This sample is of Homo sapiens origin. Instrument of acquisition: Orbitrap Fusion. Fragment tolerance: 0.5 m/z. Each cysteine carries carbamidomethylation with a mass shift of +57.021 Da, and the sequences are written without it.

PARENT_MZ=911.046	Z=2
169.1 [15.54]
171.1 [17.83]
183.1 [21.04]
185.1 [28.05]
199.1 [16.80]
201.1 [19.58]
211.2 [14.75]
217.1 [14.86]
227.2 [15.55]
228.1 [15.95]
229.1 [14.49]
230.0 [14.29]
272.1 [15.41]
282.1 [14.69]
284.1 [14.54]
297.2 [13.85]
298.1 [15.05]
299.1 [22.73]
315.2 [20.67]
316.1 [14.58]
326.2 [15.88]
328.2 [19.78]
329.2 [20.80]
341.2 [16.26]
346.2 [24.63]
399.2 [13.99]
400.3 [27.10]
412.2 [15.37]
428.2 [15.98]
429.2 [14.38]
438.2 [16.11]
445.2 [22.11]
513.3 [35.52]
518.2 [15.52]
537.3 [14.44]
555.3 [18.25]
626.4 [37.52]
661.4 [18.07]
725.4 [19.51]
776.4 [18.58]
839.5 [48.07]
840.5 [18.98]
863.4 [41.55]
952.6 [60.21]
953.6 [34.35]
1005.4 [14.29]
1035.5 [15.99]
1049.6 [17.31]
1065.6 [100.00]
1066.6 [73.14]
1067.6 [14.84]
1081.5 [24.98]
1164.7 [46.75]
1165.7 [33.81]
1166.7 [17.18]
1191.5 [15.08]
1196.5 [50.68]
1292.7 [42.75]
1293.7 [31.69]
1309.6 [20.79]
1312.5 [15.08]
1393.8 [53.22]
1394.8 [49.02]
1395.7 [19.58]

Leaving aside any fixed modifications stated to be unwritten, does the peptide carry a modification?
Yes - a heavy SILAC label on R17.

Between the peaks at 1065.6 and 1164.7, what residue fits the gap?
The difference is 99.1, which corresponds to valine (V), residue mass 99.1.

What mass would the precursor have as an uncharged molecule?
Take the m/z, subtract 1.00728, multiply what remains by 2, and you get 1820.077 Da.

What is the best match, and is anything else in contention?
{"GLSGLTQVLLNVLTLNR[Label:13C(6)15N(4)]": 0.99}

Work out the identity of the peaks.
171.1: b(2)
185.1: y(1)
282.1: y(2)-NH3
297.2: b(4)-H2O
299.1: y(2)
315.2: b(4)
400.3: a(5)
412.2: y(3)
428.2: b(5)
513.3: y(4)
626.4: y(5)
725.4: y(6)
839.5: y(7)
840.5: y(7) isotope
952.6: y(8)
953.6: y(8) isotope
1065.6: y(9)
1066.6: y(9) isotope
1164.7: y(10)
1165.7: y(10) isotope
1292.7: y(11)
1293.7: y(11) isotope
1393.8: y(12)
1394.8: y(12) isotope

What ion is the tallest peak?
The identity of the m/z 1065.6 peak is y(9): the last 9 residues (LLNVLTLNR), charge 1+.

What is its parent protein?
Glutathione hydrolase 7 (GGT7, Q9UJ14), residues 569 to 585.

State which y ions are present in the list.
y1, y2, y3, y4, y5, y6, y7, y8, y9, y10, y11 and y12.